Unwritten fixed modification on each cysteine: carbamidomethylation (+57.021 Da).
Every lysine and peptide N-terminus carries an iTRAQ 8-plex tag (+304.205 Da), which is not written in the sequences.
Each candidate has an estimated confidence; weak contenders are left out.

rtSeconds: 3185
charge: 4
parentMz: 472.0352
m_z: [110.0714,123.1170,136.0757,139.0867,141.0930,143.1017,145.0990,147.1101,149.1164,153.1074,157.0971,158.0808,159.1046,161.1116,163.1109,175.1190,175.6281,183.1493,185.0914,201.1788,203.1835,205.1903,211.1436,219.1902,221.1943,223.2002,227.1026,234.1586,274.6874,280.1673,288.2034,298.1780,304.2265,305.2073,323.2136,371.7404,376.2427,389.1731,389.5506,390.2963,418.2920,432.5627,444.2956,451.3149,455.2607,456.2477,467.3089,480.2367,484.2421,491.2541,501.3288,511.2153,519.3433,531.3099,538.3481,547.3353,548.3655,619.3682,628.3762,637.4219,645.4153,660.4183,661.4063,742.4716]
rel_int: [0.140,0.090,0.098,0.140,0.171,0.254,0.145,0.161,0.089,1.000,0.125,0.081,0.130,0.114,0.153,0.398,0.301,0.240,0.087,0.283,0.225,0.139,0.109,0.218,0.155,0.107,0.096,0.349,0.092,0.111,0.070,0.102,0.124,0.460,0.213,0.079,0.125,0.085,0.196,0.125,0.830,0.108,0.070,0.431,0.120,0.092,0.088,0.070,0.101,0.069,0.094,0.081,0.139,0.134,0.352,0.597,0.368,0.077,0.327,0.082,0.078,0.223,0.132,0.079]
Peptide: LEIPISGEPPPK
Certainty: secure
Modifications: only the fixed ones | Chemical formula: C73[13C]14H145N19[15N]2O24 | Mass error: -3.4 ppm | Backbone bonds with an ion: 7 of 11 | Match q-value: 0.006 | Observed mass: 1884.112 Da | Order not shown by the fragments: P4-E8
Fragment assignments: 274.6874: y2²⁺, 323.2136: y3²⁺, 371.7404: y4²⁺, 390.2963: a1, 418.2920: b1, 451.3149: y1, 519.3433: a2, 547.3353: b2, 548.3655: y2, 645.4153: y3, 660.4183: b3, 742.4716: y4

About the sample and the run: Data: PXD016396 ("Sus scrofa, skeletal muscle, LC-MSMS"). Sample species: Sus scrofa domesticus. Sample conditions: run type: fraction series; strain: Duroc x Landrace x Large White crossbred; material: longissimus dorsi skeletal muscle; multiplexed diets: control (1.31% lysine), lysine deficiency (0.83% lysine), lysine rescue, pooled reference; fraction: 14. enzyme=trypsin. Note that the data were acquired on Orbitrap Fusion with HCD fragmentation.